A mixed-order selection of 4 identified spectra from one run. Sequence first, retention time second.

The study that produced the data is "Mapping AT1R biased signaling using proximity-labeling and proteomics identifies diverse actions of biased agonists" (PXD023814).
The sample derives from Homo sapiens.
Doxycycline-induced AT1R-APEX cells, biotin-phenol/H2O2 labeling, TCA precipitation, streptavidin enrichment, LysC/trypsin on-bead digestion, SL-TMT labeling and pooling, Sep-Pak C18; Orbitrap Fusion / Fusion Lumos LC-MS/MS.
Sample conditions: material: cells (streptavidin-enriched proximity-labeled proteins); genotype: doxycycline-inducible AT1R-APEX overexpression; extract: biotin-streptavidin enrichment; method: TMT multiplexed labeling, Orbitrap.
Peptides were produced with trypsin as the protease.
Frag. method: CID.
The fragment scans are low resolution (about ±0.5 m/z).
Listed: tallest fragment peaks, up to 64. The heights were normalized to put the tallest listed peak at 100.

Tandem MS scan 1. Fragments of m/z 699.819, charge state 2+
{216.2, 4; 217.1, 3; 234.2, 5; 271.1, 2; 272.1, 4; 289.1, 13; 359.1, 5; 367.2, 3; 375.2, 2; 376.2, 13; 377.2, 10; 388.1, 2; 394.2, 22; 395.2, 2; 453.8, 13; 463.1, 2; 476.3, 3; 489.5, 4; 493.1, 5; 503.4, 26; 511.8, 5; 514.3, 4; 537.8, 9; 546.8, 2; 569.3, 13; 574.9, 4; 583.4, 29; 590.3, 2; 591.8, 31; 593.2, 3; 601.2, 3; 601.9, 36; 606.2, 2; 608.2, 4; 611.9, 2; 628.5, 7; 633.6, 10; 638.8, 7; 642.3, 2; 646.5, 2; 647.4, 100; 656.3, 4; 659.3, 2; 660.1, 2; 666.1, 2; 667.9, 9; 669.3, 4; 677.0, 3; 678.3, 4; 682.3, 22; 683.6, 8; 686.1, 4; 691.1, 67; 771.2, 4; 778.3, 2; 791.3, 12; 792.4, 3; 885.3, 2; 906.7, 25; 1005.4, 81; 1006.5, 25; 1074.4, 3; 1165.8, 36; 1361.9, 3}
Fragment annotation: 647.4 b8^2+; 1005.4 b6; 691.1 precursor-H2O^2+; 1165.8 b7; 583.4 b7^2+; 503.4 b6^2+; 906.7 b5; 1006.5 b6 iso1; 394.2 y3; 453.8 b5^2+; 376.2 y3-H2O; 791.3 b4; 628.5 b3; 234.2 y2; 216.2 y2-H2O; 514.3 b2; 771.2 y6; 608.2 y5; 367.2 b1; 792.4 b4 iso1; 476.3 y4-NH3; 885.3 y7; 590.3 y5-H2O; 395.2 y3 iso1
Possible sequences:
- (tmt)-HFNYDVC(cam)QS - very strong, 99%
tR = 12.9 min

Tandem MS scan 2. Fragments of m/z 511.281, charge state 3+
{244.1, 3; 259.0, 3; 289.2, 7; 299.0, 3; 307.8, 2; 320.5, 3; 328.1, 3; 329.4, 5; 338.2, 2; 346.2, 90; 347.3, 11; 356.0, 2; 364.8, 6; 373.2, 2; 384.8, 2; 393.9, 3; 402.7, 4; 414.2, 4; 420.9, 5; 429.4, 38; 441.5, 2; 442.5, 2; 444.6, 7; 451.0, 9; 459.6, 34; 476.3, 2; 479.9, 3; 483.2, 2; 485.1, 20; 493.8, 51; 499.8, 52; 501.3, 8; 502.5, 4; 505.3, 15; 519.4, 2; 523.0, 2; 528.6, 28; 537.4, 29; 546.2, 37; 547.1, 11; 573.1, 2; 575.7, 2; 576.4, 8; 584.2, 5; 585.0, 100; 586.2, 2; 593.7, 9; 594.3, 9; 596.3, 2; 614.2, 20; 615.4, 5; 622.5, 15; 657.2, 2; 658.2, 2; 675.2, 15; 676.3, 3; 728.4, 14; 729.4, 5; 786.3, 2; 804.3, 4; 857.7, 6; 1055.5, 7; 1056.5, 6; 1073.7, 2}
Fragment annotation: 585.0 b9-H2O^2+; 346.2 y3; 493.8 b7^2+; 429.4 b6^2+; 546.2 y5; 459.6 y8^2+; 537.4 b8^2+; 614.2 b4; 485.1 b7-H2O^2+ or b7-NH3^2+; 675.2 y6; 505.3 precursor-H2O^3+; 622.5 b10^2+; 728.4 b5; 547.1 y5 iso1; 594.3 b9^2+; 451.0 y8-H2O^2+; 501.3 b3; 1055.5 b8-H2O; 289.2 y2; 615.4 b4 iso1; 729.4 b5 iso1; 804.3 y7; 414.2 b2; 402.7 y7^2+; 676.3 y6 iso1; 328.1 y3-H2O
Possible sequences:
- (tmt)-ALSLNEESLGNR - very strong, 99%
tR = 22.8 min

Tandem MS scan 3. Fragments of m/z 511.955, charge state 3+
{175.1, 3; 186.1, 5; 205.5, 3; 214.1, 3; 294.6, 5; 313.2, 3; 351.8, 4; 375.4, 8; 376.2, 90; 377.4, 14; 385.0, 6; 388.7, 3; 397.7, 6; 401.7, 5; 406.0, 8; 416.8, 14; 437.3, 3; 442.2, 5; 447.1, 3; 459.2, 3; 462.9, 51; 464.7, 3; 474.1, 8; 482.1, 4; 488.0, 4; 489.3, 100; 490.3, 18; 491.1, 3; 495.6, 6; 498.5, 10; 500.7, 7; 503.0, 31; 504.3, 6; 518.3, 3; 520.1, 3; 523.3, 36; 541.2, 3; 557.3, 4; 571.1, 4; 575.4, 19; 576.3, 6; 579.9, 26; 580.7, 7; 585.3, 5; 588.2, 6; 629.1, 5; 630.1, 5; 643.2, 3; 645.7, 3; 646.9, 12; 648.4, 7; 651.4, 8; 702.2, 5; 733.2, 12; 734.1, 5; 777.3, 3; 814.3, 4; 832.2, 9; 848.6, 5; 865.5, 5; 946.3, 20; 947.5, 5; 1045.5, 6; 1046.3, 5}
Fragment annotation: 489.3 y2; 376.2 y1; 523.3 b10^2+; 579.9 b11^2+; 946.3 b9; 490.3 y2 iso1; 377.4 y1 iso1; 416.8 b8^2+; 733.2 b7; 832.2 b8; 474.1 b9^2+; 651.4 y10^2+; 1045.5 b10; 734.1 b7 iso1; 947.5 b9 iso1
Possible sequences:
- TMQGSEVVNVLK(tmt) - very strong, 99%
tR = 27.8 min

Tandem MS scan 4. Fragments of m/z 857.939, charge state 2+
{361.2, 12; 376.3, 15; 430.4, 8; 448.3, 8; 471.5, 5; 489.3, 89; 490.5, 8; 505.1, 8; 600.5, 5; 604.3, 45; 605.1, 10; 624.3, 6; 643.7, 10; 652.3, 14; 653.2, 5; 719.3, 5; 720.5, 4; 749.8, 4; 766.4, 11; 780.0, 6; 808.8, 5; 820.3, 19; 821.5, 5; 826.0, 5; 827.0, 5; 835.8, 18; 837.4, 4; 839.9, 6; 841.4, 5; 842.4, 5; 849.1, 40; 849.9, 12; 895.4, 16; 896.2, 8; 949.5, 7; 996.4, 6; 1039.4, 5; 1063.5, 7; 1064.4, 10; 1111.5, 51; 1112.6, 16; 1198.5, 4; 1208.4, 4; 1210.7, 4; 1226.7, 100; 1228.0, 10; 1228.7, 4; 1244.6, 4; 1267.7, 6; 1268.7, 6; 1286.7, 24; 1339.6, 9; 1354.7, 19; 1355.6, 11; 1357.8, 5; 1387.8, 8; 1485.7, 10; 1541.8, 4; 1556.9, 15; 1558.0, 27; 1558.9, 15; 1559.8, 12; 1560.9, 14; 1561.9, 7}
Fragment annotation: 1226.7 b9; 489.3 y2; 1111.5 b8; 604.3 y3; 849.1 precursor-H2O^2+; 1354.7 y10; 820.3 y5; 895.4 b6; 1112.6 b8 iso1; 376.3 y1; 652.3 b4; 361.2 b1; 1355.6 y10 iso1; 766.4 b5; 605.1 y3 iso1; 1339.6 b10; 490.5 y2 iso1; 896.2 b6 iso1; 505.1 b3; 448.3 b2; 1063.5 y7; 949.5 y6; 996.4 b7; 1267.7 y9; 1268.7 y9 iso1; 624.3 a4; 719.3 y4; 653.2 b4 iso1; 471.5 y2-H2O; 821.5 y5 iso1; 1208.4 b9-H2O; 1210.7 y8; 1198.5 a9
Possible sequences:
- (tmt)-MSGFNETDDLK(tmt) - very strong, 99%
tR = 27.7 min